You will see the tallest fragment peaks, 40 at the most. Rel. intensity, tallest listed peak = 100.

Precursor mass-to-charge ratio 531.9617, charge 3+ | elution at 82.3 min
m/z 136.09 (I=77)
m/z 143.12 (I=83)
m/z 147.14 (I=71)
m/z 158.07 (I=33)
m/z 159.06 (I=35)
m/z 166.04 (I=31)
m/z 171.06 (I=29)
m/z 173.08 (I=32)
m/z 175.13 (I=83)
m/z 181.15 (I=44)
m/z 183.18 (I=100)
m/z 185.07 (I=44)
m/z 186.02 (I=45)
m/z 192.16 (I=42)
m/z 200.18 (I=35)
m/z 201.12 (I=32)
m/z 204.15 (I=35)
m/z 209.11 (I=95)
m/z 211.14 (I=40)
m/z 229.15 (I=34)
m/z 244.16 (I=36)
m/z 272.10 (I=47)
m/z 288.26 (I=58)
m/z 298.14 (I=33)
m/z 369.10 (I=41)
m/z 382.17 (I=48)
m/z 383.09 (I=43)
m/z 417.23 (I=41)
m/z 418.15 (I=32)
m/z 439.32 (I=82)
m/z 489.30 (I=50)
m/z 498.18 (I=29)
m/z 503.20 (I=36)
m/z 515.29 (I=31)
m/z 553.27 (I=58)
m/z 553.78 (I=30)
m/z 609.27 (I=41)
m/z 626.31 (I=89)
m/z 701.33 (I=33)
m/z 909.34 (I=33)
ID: unidentified
Observed mass: 1592.863 Da

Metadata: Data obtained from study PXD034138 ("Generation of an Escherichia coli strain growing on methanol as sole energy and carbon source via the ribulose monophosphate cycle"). Species: Escherichia coli. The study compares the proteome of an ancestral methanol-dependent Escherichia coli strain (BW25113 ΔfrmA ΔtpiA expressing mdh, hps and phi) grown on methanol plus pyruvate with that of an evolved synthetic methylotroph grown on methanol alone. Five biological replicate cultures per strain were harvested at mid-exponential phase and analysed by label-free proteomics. Sample details: material: cells. Digest: trypsin. MS instrument: Orbitrap Fusion Lumos. MS2 resolution: low (0.5 m/z tolerance).